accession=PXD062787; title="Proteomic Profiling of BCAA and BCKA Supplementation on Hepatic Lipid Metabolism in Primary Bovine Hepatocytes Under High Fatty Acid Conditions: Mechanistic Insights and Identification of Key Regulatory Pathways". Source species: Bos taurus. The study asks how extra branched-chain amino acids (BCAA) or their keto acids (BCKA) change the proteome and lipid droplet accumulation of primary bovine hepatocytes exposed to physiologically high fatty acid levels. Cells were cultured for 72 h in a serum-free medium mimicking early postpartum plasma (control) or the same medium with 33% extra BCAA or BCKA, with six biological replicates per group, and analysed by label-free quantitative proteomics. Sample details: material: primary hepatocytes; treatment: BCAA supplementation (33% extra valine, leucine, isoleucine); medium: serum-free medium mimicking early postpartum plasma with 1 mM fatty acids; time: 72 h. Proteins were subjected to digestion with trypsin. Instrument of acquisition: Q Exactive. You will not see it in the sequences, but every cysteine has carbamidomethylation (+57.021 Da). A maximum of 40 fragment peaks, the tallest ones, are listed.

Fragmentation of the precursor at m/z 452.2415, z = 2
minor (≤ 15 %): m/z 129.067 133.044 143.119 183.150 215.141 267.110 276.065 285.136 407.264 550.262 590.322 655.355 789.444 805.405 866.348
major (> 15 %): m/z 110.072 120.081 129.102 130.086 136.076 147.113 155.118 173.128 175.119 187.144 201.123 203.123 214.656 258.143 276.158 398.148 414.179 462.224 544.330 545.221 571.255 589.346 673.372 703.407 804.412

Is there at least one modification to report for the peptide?
Nope.

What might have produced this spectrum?
VMEHFIK (almost certain)

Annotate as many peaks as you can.
147.113 y1; 407.264 y3; 544.330 y4; 673.372 y5; 804.412 y6; 129.102 y1-H2O; 130.086 y1-NH3; 655.355 y5-H2O; 203.123 a2; 414.179 EHF internal; 545.221 MEHF internal; 110.072 imm. H; 120.081 imm. F

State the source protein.
Endoplasmic reticulum chaperone BiP (HSPA5, Q0VCX2), residues 263 to 269.